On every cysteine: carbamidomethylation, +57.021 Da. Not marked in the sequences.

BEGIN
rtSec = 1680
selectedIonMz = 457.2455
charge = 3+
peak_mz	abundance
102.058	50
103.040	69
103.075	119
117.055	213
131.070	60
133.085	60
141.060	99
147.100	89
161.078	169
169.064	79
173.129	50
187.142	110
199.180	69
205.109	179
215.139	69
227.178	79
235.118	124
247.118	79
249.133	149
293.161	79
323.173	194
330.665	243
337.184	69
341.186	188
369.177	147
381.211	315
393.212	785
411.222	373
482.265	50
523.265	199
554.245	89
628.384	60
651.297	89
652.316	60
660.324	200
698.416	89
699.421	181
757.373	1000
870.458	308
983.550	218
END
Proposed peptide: EGSLLLPHFNSR (0.90)
Theoretical neutral mass: 1368.7150 Da | Cleavages seen: 5 of 11 | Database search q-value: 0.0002 | Order taken from the database: E1-L4, F9-R12
Fragment ions: 523.27 (y4), 660.32 (y5), 330.67 (y5^2), 757.37 (y6), 870.46 (y7), 983.55 (y8), 169.06 (b2-H2O), 369.18 (b4-H2O), 482.27 (b5-H2O)

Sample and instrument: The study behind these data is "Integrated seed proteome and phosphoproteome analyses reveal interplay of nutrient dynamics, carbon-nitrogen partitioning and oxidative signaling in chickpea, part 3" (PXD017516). The sample under study is from Cicer arietinum. Recorded for this sample: material: seed; extract: TiO2 phosphopeptide enrichment. Proteins were proteolysed with trypsin. The peptides were measured on TripleTOF 6600.